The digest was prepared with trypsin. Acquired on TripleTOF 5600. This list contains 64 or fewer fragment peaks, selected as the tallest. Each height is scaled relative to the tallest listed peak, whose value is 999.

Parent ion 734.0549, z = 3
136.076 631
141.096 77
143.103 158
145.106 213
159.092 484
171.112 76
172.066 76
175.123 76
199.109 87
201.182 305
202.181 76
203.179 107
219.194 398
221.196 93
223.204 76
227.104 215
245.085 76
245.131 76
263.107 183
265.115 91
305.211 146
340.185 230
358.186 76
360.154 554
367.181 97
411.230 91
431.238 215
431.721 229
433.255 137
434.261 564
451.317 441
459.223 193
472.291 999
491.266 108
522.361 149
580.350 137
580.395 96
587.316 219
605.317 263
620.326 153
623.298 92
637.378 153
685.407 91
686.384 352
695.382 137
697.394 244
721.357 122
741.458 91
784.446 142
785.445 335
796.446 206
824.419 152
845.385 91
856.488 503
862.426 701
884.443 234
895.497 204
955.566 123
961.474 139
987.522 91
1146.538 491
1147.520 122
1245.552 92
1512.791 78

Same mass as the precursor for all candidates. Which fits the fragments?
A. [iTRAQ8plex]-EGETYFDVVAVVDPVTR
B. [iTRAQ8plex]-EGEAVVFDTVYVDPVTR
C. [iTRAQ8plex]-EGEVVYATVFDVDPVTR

The answer is A. Matching the b and y ions to the spectrum gives 11 for A, 5 for B and 5 for C.

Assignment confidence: firm
Fragment matches: 175.123 y1 | 472.291 y4 | 587.316 y5 | 686.384 y6 | 785.445 y7 | 856.488 y8 | 955.566 y9 | 434.261 b1 | 620.326 b3 | 721.357 b4 | 884.443 b5 | 1146.538 b7 | 411.230 int(VVDP) | 136.076 imm Y